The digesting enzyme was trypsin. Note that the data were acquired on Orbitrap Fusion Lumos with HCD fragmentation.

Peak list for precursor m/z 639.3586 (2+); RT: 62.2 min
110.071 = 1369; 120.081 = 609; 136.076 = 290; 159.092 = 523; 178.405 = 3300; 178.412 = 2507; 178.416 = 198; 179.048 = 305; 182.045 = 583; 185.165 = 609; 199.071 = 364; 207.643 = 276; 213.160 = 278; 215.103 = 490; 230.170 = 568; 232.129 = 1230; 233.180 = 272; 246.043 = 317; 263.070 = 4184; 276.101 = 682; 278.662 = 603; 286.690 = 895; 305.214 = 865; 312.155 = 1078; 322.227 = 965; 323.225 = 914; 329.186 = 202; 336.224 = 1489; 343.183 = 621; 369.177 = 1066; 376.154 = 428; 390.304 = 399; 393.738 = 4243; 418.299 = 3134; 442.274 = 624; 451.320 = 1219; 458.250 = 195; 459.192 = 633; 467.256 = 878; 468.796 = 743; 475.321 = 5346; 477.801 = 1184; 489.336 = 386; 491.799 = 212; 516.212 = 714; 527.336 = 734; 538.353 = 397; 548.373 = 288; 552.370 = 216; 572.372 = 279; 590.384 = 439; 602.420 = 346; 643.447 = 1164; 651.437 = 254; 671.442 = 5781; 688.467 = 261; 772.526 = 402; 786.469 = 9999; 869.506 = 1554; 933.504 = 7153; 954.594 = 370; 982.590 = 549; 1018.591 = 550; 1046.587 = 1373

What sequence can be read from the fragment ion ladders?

In neutral form, the 2+ precursor at m/z 639.3586 has a mass of 1276.703 Da.

Stepping through the b ions from the N-terminus, beginning from a proton (1.007):
b1 418.299: +417.292 = L/I with the terminal +304.21
b2 475.321: +57.022 = G
b3 572.372: +97.051 = P
b4 671.442: +99.070 = V
b5 786.469: +115.027 = D
b6 933.504: +147.035 = M(+15.99)
b7 1046.587: +113.083 = L/I
Between the last b ion and the whole peptide (MH+ - H2O): 213.11 = tentatively G + R, or N + V, order unknown

Partial sequence: [+304.2071]-LGPVDM[+15.9949]L[gap 213.11]. Each L may be isoleucine.

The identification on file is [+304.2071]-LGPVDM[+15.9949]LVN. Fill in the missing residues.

The gap of 213.11 is VN, calculated 213.111.
Total: 1276.702 Da calculated, 1276.703 Da from the precursor.

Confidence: 0.99
Peak annotations: 185.165 [internal LV-CO], 213.160 [internal LV], 215.103 [y_2-NH3], 232.129 [y_2], 263.070 [internal DM[+15.9949]], 305.214 [intact tag], 312.155 [internal PVD], 369.177 [internal GPVD], 376.154 [internal DM[+15.9949]L], 390.304 [a_1], 418.299 [b_1], 459.192 [internal PVDM[+15.9949]], 475.321 [b_2], 572.372 [b_3], 643.447 [a_4], 671.442 [b_4], 786.469 [b_5], 869.506 [b_6-CH4SO], 933.504 [b_6], 982.590 [b_7-CH4SO], 1018.591 [a_7], 1046.587 [b_7]